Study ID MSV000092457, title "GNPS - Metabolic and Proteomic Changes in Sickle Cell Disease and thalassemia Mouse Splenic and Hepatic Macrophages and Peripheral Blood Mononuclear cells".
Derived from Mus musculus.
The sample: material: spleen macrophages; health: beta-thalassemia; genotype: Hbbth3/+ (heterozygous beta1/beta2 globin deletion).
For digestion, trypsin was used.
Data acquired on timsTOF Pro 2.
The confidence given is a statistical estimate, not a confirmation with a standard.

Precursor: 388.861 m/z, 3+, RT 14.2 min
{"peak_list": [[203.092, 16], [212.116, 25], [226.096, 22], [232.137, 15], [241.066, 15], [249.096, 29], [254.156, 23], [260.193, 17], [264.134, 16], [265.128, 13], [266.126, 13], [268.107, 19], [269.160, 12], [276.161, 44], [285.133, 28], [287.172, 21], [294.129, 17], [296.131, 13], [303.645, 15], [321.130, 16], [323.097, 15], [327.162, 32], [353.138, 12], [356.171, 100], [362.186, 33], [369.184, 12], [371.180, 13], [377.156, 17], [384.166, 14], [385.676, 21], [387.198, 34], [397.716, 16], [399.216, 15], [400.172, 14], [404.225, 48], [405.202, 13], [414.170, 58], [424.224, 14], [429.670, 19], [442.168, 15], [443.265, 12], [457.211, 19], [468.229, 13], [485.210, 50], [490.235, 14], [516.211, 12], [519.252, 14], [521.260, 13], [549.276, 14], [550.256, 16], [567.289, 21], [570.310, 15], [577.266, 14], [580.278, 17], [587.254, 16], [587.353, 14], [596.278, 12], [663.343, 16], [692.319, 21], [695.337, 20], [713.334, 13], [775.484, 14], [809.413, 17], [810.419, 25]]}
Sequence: AFHEIYQTR - 95%
Monoisotopic mass: 1163.5724 Da
Matched intensity: 24%
Bonds covered: 4 of 8
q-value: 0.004
Protein: Nesprin-1 (Syne1, Q6ZWR6)
Protein positions: 462-470
Neutral mass: 1163.561 Da
Stretches of unproven order: A1-H3, Q7-R9
What each peak is: 404.225 [y3] | 567.289 [y4] | 809.413 [y6] | 356.171 [b3] | 485.210 [b4] | 387.198 [y3-NH3] | 549.276 [y4-H2O] | 550.256 [y4-NH3] | 663.343 [y5-NH3]